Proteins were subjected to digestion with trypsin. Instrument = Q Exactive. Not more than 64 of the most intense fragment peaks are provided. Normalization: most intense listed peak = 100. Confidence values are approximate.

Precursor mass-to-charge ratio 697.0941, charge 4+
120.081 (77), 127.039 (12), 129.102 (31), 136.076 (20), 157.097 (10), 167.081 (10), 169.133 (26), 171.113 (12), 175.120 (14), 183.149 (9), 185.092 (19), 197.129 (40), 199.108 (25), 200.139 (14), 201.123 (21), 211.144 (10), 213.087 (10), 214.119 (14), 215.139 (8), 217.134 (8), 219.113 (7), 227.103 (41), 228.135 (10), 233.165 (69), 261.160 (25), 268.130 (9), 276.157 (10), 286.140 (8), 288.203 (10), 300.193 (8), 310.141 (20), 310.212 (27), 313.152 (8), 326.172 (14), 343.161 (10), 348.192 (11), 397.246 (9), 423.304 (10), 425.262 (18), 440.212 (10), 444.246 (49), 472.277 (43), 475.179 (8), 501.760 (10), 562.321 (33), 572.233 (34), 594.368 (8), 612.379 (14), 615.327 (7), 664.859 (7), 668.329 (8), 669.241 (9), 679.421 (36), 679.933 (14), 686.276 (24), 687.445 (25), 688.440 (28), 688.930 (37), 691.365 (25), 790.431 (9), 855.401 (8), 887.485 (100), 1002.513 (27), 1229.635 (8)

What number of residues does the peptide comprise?
Length: 24 residues.

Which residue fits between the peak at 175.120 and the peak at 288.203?
The gap equals 113.083 and corresponds to leucine or isoleucine (L/I), which has a residue mass of 113.084.

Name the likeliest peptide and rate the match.
FISPTPPDFDNPEVNIDPVEHHLR (firm, 99%)

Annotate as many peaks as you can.
120.081 imm F; 175.120 y1; 233.165 a2; 261.160 b2; 268.130 internal SPT-H2O; 286.140 internal SPT; 288.203 y2; 310.141 internal PPD; 326.172 internal PEV; 343.161 internal EVN; 348.192 b3; 425.262 y3; 440.212 internal NPEV; 444.246 y7²⁺; 475.179 internal PDFD; 501.760 y8²⁺; 562.321 y4; 572.233 internal PPDFD; 615.327 y10²⁺; 664.859 y11²⁺; 668.329 internal PEVNID; 686.276 internal PPDFDN; 691.365 y5; 790.431 y6; 887.485 y7; 1229.635 y10

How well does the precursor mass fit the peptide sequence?
With a calculated m/z of 697.0950, the error comes to -1.2 ppm.

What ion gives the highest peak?
That peak, m/z 887.485, is y7: the last 7 residues (PVEHHLR), charge 1+.

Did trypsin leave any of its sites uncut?
None present.

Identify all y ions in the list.
y1, y2, y3, y4, y5, y6, y7, y8, y10 and y11.